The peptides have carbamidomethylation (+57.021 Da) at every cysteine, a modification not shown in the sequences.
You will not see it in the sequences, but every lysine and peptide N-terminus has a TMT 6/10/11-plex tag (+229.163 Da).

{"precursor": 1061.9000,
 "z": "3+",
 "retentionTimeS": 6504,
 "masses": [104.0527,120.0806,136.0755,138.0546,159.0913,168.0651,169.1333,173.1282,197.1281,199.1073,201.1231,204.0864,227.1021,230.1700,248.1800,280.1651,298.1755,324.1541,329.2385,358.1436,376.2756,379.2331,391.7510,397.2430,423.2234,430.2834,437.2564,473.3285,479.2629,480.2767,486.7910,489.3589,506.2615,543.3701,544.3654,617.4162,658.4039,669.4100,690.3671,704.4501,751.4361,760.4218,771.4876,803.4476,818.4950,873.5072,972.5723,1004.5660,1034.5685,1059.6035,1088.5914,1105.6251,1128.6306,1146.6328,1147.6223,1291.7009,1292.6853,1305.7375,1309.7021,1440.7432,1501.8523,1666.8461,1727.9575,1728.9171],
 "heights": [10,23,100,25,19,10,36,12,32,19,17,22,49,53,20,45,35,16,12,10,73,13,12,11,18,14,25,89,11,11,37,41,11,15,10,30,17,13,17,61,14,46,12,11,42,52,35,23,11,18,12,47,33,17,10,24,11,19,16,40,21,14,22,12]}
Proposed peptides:
- VTLGCLVSSYMP(ox)EPVTVTWNSGALK | possible
- VTLGCLVSSYM(ox)PEPVTVTWNSGALK | possible
The doubt is over which residue is modified.
Ions assigned (top candidate): immonium Y at 136.0755, y1 at 376.2756, y5 at 704.4501, intact tag at 230.1700, b6 at 873.5072, EP internal at 227.1021, y8 at 1105.6251, b5 at 760.4218, PVT-H2O internal at 280.1651, y6 at 818.4950, y2 at 489.3589, b11 at 1440.7432, PV-CO internal at 169.1333, PVT internal at 298.1755, b7 at 972.5723, b9-H2O at 1128.6306, PV internal at 197.1281, y4 at 617.4162, b10-H2O at 1291.7009, y7 at 1004.5660, y12 at 1501.8523, y10 at 1305.7375, immonium W at 159.0913, EP-CO internal at 199.1073, b8 at 1059.6035, b9 at 1146.6328, VT internal at 201.1231, b10 at 1309.7021, b3 at 543.3701, y12²⁺ at 751.4361, b2 at 430.2834, b1 at 329.2385, y8-NH3 at 1088.5914, VT-CO internal at 173.1282, PVTV internal at 397.2430, immonium M at 104.0527

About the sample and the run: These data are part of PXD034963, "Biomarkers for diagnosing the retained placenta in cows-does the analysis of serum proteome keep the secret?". The sample derives from Bos taurus. Cleavage enzyme: trypsin. Analysis was carried out on Q Exactive.